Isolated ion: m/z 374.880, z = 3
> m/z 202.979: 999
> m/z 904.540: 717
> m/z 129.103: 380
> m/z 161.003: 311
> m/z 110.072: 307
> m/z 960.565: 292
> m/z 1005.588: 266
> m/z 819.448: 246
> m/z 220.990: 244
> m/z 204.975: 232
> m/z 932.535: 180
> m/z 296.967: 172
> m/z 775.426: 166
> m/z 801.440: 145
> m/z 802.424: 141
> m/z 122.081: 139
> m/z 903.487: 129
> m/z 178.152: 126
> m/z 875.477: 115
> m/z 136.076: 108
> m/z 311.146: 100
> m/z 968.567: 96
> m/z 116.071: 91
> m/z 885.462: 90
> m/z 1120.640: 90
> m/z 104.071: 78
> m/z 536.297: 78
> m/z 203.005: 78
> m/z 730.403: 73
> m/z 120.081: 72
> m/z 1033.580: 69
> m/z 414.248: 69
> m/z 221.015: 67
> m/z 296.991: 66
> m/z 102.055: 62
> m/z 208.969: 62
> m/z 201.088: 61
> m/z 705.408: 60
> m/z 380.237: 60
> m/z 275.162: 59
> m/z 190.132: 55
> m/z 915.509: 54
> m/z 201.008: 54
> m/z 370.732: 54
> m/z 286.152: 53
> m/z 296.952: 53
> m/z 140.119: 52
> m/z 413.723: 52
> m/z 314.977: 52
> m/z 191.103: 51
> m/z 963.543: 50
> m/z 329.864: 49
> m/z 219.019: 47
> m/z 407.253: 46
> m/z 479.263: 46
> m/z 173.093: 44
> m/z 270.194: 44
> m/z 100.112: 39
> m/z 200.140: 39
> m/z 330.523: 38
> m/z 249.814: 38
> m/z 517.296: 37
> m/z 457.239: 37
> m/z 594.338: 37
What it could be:
#1 REKYKNITA - 99%
Modifications: none; Calculated monoisotopic mass: 1121.6193 Da; Backbone bonds with an ion: 6 of 8; Precursor neutral mass: 1121.618 Da
Peaks accounted for: 904.540 a7; 1005.588 a8; 819.448 b6; 932.535 b7; 801.440 b6-H2O; 802.424 b6-NH3; 136.076 imm. Y; 1033.580 b8; 414.248 b3; 102.055 imm. E; 705.408 b5; 915.509 b7-NH3; 286.152 b2; 191.103 y2; 173.093 y2-H2O; 517.296 b8++

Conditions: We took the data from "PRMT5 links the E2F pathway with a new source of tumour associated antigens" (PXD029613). The sample under study is from Homo sapiens. Immunopeptidomics of HLA class I peptides from HCT116 colon cancer cells treated with the PRMT5 inhibitor T1-44 or DMSO vehicle. The aim is to find retained-intron-derived peptides presented on MHC class I after PRMT5 inhibition. Sample conditions: strain: HCT116; material: colon cancer cells. No protease was added before measurement. Mass spectrometer used: Orbitrap Fusion Lumos.